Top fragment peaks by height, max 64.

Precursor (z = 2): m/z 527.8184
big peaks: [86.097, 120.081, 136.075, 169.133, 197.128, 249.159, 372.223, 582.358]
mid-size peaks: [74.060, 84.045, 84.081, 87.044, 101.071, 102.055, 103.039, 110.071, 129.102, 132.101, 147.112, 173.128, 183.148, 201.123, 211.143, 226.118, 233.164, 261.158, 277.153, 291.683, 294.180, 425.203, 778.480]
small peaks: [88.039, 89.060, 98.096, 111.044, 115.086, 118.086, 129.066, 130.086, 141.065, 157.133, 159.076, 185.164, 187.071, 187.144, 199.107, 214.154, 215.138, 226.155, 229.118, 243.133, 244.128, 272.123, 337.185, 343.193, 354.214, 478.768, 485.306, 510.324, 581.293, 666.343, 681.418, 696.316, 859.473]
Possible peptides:
- YLPVPLPQK: 0.99
Modifications: none
Cleavages seen: 5 of 8
Source protein: Ubiquitin carboxyl-terminal hydrolase 19 (USP19, O94966)
Position in protein: 671-679
Fragment assignments: 84.045 -> imm Q-NH3; 84.081 -> imm K-NH3; 86.097 -> imm L/I; 101.071 -> imm Q; 129.102 -> y1-H2O; 130.086 -> y1-NH3; 136.075 -> imm Y; 147.112 -> y1; 169.133 -> int PV-CO; 183.148 -> int LP-CO; 197.128 -> int PV; 211.143 -> int LP; 226.118 -> int PQ; 249.159 -> a2; 277.153 -> b2; 291.683 -> y5^2; 294.180 -> int PVP; 354.214 -> y3-H2O; 372.223 -> y3; 485.306 -> y4; 582.358 -> y5; 778.480 -> y7

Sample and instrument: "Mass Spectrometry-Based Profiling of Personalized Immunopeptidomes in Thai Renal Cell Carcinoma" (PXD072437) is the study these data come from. Sample organism: Homo sapiens. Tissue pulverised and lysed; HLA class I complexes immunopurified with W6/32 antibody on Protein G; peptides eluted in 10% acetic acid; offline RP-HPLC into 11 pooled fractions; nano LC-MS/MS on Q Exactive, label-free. Digestion: none; peptides measured without protease treatment. The spectra were recorded on Q Exactive HF.